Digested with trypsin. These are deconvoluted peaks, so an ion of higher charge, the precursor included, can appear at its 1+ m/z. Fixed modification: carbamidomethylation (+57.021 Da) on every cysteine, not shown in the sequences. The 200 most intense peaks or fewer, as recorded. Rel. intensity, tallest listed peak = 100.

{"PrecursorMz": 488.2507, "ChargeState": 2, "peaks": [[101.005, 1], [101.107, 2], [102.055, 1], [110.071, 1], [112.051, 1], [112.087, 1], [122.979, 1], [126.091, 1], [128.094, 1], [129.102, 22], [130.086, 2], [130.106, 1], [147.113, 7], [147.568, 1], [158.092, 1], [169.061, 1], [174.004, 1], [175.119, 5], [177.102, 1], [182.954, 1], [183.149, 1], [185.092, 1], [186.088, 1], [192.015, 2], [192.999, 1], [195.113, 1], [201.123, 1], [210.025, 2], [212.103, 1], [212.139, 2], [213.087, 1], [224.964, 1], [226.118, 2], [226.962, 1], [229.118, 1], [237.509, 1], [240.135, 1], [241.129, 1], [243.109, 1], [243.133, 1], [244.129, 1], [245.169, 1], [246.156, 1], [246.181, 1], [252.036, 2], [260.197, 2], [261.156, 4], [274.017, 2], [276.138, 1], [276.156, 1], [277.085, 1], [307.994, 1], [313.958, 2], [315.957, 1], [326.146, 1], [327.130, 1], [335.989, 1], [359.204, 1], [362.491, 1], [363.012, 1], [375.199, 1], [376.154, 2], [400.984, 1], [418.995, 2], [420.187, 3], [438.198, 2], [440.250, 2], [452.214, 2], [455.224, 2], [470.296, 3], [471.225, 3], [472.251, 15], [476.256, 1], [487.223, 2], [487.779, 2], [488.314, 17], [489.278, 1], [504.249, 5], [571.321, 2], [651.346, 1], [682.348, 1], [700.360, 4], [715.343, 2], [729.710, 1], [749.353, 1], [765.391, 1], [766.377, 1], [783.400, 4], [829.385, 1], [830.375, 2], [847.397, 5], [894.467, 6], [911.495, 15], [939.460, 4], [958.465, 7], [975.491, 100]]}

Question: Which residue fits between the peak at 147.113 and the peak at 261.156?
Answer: Gap 114.043: asparagine (N), residue mass 114.043.

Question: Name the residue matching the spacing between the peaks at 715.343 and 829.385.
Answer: The gap equals 114.042 and corresponds to asparagine (N), which has a residue mass of 114.043.

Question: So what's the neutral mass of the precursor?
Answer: Taking the proton mass 1.00728 off the m/z and then multiplying by 2 gives 974.487 Da.

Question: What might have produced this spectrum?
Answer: KM[+15.9949]EVPNNK
Certainty: 99%

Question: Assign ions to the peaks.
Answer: 101.107 [a1], 102.055 [immonium E], 129.102 [y1-18], 130.086 [y1-17], 130.106 [y1-18 13C], 147.113 [y1], 212.139 [b2-64], 244.129 [y2-17], 261.156 [y2], 276.138 [b2], 375.199 [y3], 440.250 [b4-64], 455.224 [y4-17], 472.251 [y4], 476.256 [a4], 504.249 [b4], 571.321 [y5], 651.346 [b6-64], 682.348 [y6-18], 700.360 [y6], 715.343 [b6], 765.391 [b7-64], 783.400 [y7-64], 829.385 [b7], 830.375 [y7-17], 847.397 [y7], 975.491 [parent]

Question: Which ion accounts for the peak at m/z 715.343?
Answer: At m/z 715.343 the ion is b6, which denotes the first 6 residues (KMEVPN), charge 1+.